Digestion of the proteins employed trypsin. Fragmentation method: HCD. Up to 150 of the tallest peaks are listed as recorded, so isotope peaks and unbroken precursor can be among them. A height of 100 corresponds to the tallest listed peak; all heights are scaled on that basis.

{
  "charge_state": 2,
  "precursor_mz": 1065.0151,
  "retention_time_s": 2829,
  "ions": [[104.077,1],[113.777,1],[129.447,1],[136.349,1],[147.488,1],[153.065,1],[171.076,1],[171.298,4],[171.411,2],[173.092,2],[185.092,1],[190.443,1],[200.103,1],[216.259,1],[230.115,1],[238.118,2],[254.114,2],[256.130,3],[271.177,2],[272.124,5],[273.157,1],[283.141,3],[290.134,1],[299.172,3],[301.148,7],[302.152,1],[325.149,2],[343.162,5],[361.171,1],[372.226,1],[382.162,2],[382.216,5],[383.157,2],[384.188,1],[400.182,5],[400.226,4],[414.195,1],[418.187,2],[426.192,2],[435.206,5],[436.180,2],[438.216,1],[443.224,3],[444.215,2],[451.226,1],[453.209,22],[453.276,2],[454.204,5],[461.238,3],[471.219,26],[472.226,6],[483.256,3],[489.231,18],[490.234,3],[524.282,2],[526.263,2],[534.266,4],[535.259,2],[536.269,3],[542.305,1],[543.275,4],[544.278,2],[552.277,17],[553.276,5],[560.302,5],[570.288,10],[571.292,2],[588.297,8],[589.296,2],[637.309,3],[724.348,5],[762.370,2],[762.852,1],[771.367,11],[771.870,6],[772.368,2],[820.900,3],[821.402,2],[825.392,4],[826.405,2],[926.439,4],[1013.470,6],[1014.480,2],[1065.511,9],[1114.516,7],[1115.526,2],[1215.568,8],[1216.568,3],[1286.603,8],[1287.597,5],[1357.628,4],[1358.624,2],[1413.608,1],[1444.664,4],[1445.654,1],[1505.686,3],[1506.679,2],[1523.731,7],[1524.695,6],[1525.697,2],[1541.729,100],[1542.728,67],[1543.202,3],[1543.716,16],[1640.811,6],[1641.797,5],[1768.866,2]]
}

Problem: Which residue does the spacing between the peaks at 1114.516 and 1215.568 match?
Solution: That is a gap of 101.052, so it matches threonine (T) (residue mass 101.048).

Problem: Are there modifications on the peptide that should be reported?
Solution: No reportable modification.

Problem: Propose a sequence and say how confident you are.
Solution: STTAGAVPSAATTSTTSTTSNSK
P(correct): 99%
Also possible: none

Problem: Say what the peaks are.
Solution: b2-H2O at 171.076 | internal-TA at 173.092 | internal-PS at 185.092 | internal-AGA at 200.103 | internal-TAG at 230.115 | internal-PSA-H2O at 238.118 | internal-PSA at 256.130 | b3-H2O at 272.124 | b3 at 290.134 | internal-AGAV at 299.172 | internal-TAGA at 301.148 | internal-TAGA M+1 at 302.152 | b4-H2O at 343.162 | b4 at 361.171 | b5-H2O at 400.182 | b5 at 418.187 | b6-H2O at 471.219 | b6-H2O M+1 at 472.226 | b6 at 489.231 | b6 M+1 at 490.234 | y5 at 536.269 | a7 at 560.302 | b7-H2O at 570.288 | b7-H2O M+1 at 571.292 | b7 at 588.297 | b7 M+1 at 589.296 | y6 at 637.309 | y7 at 724.348 | y16-H2O^2+ at 762.370 | y16-NH3^2+ at 762.852 | y16^2+ at 771.367 | y16^2+ M+1 at 771.870 | y16^2+ M+2 at 772.368 | y17^2+ at 820.900 | y17^2+ M+1 at 821.402 | y8 at 825.392 | y9 at 926.439 | y10 at 1013.470 | y10 M+1 at 1014.480 | y11 at 1114.516 | y11 M+1 at 1115.526 | y12 at 1215.568 | y12 M+1 at 1216.568 | y13 at 1286.603 | y13 M+1 at 1287.597 | y14 at 1357.628 | y14 M+1 at 1358.624 | y15 at 1444.664 | y16-H2O at 1523.731 | y16-NH3 at 1524.695 | y16-NH3 M+1 at 1525.697 | y16 at 1541.729 | y16 M+1 at 1542.728 | y17 at 1640.811 | y19 at 1768.866

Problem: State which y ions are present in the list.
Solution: y5, y6, y7, y8, y9, y10, y11, y12, y13, y14, y15, y16, y17 and y19.

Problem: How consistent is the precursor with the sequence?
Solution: Calc. m/z 1065.0139, error +1.2 ppm.

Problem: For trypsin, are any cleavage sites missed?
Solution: None were missed.